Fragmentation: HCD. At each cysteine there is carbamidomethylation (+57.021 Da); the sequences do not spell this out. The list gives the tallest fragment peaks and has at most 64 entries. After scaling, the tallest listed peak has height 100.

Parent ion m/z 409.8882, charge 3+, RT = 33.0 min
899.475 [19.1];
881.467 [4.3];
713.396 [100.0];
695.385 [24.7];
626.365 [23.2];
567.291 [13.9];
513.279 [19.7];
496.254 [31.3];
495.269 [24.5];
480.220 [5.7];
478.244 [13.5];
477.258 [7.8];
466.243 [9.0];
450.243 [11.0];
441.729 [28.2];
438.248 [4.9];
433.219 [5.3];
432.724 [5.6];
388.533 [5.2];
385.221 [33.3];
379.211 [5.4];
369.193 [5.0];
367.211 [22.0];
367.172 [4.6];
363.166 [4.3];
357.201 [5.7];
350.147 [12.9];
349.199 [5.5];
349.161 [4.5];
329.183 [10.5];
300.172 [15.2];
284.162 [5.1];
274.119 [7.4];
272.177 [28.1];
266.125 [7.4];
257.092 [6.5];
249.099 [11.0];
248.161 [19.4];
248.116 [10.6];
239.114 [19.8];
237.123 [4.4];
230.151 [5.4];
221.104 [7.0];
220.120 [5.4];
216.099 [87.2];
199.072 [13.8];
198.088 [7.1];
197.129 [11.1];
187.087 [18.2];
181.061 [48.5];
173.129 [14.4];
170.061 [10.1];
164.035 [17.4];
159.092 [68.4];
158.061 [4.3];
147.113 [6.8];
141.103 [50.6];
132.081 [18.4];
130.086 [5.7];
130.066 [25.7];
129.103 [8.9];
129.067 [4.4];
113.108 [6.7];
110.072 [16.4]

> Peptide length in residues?
10 residues in total.

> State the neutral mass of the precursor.
Applying (m/z − 1.00728) × 3 yields 1226.643 Da.

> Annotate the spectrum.
y1 +K 147.113, y2 +T 248.161, y3 +H 385.221, y4 +Q 513.279, y5 +I 626.365, y6 +S 713.396, y6++ 357.201, y7 +W 899.475, y7++ 450.243, b2 +SQ 216.099, b3 +I 329.183, y1-H2O 129.103, y1-NH3 130.086, y2-H2O 230.151, y3-H2O 367.211, y4-H2O 495.269, y4-NH3 496.254, y6-H2O 695.385, y7-H2O 881.467, y7-NH3++ 441.729, b2-H2O 198.088, b2-NH3 199.072, internal HT-H2O 221.104, internal HT 239.114, internal QH 266.125, internal IW-CO 272.177, internal WS 274.119, internal IW 300.172, internal QHT-H2O 349.161, internal QHT 367.172, internal IQH 379.211, internal SIQH 466.243, H immonium 110.072, W immonium 159.092

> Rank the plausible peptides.
1. SQIWSIQHTK - very high

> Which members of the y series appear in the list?
y1, y2, y3, y4, y5, y6 and y7.

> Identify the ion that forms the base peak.
The peak at m/z 713.396 is assigned to y6, which represents the last 6 residues (SIQHTK), charge 1+.

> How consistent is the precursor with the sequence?
Calc. m/z 409.8875, error +1.6 ppm.

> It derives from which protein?
Fc receptor-like protein 3 (FCRL3, Q96P31), residues 663 to 672.